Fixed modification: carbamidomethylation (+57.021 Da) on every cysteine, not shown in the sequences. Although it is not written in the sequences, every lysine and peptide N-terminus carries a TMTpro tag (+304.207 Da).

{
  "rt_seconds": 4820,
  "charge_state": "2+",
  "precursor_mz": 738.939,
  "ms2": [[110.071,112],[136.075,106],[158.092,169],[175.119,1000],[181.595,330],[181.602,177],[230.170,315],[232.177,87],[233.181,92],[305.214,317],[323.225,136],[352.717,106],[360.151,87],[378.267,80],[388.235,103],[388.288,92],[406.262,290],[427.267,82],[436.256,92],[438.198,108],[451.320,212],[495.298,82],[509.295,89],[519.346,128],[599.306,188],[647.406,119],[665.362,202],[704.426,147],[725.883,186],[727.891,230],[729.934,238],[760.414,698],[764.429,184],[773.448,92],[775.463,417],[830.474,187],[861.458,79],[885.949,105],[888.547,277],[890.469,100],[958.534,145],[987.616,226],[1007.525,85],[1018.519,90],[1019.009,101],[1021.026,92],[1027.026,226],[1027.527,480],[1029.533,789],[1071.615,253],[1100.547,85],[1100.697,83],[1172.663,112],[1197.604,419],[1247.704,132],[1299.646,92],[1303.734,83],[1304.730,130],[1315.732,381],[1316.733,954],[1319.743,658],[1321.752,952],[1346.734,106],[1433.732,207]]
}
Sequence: TLQGALVLSDR, secure
Theoretical neutral mass: 1475.8632 Da; Explained intensity: 29%; Protein match: Thymidine phosphorylase (Tymp, Q99N42); Species: Mus musculus
Interpreted peaks: 158.092 is y(1)-NH3; 175.119 is y(1); 305.214 is whole tag; 360.151 is y(3)-NH3; 378.267 is a(1); 406.262 is b(1); 519.346 is b(2); 647.406 is b(3); 704.426 is b(4); 729.934 is prec-H2O 2+; 773.448 is y(7); 775.463 is b(5); 830.474 is y(8); 888.547 is b(6); 958.534 is y(9); 987.616 is b(7); 1071.615 is y(10); 1100.697 is b(8)

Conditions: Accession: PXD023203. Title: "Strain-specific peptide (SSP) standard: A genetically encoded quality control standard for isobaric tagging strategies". The sample was obtained from Mus musculus. The sample: material: liver; mixed channels: liver from 8 mouse strains (129S1/SvImJ, A/J, C57BL/6J, CAST/EiJ, NOD/ShiLtJ, NZO/HlLtJ, PWK/PhJ, WSB/EiJ). Digestion enzyme: trypsin. Instrument used: Orbitrap Eclipse. Fragmentation used: HCD.